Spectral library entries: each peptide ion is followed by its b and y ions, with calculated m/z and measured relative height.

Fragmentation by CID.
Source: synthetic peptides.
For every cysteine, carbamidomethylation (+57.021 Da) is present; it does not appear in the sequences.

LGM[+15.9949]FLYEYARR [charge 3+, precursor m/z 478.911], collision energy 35
171.113 3 b2
283.164 3 y4²⁺
318.148 3 b3
347.685 1 y5²⁺
429.217 12 y6²⁺
465.217 2 b4
485.759 6 y7²⁺
559.293 32 y8²⁺
578.301 1 b5
632.811 32 y9²⁺
661.322 100 y10²⁺

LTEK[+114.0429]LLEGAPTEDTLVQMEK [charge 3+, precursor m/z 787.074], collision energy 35
276.155 2 y2
374.207 1 y6²⁺
407.196 6 y3
424.731 1 y7²⁺
471.269 1 b7²⁺
499.779 1 b8²⁺
535.254 17 y4
586.320 4 b4
634.323 24 y5
645.816 100 y11²⁺
681.334 7 y12²⁺
698.870 5 b12²⁺
699.404 9 b5
709.845 20 y13²⁺
747.407 8 y6
756.383 10 b13²⁺
774.367 17 y14²⁺
806.907 6 b14²⁺
812.488 10 b6
830.909 6 y15²⁺
848.455 6 y7
863.449 5 b15²⁺
887.451 3 y16²⁺
912.983 9 b16²⁺
941.530 15 b7
963.482 10 y8
977.012 5 b17²⁺
998.552 4 b8
1008.520 4 y17²⁺
1042.533 4 b18²⁺
1069.589 43 b9
1073.041 11 y18²⁺
1092.524 5 y9
1107.054 4 b19²⁺
1123.565 2 y19²⁺
1193.572 3 y10
1290.625 13 y11

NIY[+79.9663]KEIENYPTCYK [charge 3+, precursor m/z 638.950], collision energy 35
228.134 4 b2
310.176 2 y2
334.657 6 y5²⁺
416.189 3 y6²⁺
421.196 1 b6²⁺
470.207 3 y3
471.164 2 b3
473.210 5 y7²⁺
485.718 4 b7²⁺
537.732 7 y8²⁺
542.739 8 b8²⁺
571.254 6 y4
594.274 5 y9²⁺
599.259 5 b4
624.271 43 b9²⁺
668.307 62 y5
672.797 3 b10²⁺
722.842 2 y11²⁺
723.321 2 b11²⁺
728.302 2 b5
803.336 1 b12²⁺
831.371 9 y6
841.386 5 b6
844.357 100 y12²⁺
884.868 14 b13²⁺
900.899 2 y13²⁺
945.413 8 y7
970.428 5 b7
1074.456 3 y8
1084.471 2 b8

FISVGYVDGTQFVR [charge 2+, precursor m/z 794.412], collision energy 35
261.160 13 b2
274.187 6 y2
348.192 12 b3
411.709 5 y7²⁺
421.256 23 y3
447.260 7 b4
461.243 4 y8²⁺
504.282 10 b5
542.775 5 y9²⁺
549.314 25 y4
571.285 8 y10²⁺
620.820 8 y11²⁺
650.362 17 y5
664.336 55 y12²⁺
667.345 17 b6
707.383 46 y6
720.878 11 y13²⁺
766.413 34 b7
822.410 77 y7
881.440 24 b8
921.479 77 y8
938.462 6 b9
1039.510 8 b10
1084.542 46 y9
1141.564 100 y10
1167.568 10 b11
1240.632 24 y11
1314.636 10 b12
1327.664 39 y12
1413.705 11 b13
1440.748 2 y13

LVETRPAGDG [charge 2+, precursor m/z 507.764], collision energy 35
191.066 1 y2
213.160 30 b2
248.088 2 y3
342.202 6 b3
384.224 3 b7²⁺
401.688 2 y8²⁺
412.735 3 b8²⁺
416.178 24 y5
443.250 9 b4
451.222 7 y9²⁺
470.248 32 b9²⁺
572.279 9 y6
599.351 23 b5
673.326 57 y7
696.404 4 b6
767.441 5 b7
802.369 100 y8
824.462 2 b8
901.437 3 y9

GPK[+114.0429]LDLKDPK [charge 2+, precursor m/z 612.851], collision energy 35
244.166 47 y2
313.169 1 b5²⁺
358.203 5 y6²⁺
359.193 3 y3
397.219 4 b3
487.287 1 y4
510.303 4 b4
535.814 2 y8²⁺
539.798 2 b9²⁺
584.340 4 y9²⁺
600.372 5 y5
625.330 3 b5
715.398 3 y6
738.414 3 b6
828.483 5 y7
866.509 14 b7
981.536 100 b8
1078.589 3 b9

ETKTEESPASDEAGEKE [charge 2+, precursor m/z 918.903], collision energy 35
276.155 6 y2
359.193 2 b3
405.198 4 y3
460.240 2 b4
462.219 17 y4
516.728 4 y10²⁺
530.743 2 b10²⁺
533.257 26 y5
588.257 4 b11²⁺
589.283 11 b5
662.299 44 y6
688.297 4 b13²⁺
689.286 4 y13²⁺
716.807 11 b14²⁺
718.325 15 b6
739.810 4 y14²⁺
777.326 13 y7
781.329 15 b15²⁺
803.858 33 y15²⁺
805.357 17 b7
845.376 83 b16²⁺
854.381 81 y16²⁺
864.358 31 y8
902.410 33 b8
935.395 7 y9
973.447 11 b9
1032.448 100 y10
1060.479 4 b10
1119.480 93 y11
1175.506 31 b11
1248.523 52 y12
1304.549 11 b12
1375.586 9 b13
1377.565 28 y13
1432.607 4 b14
1478.613 35 y14
1561.650 26 b15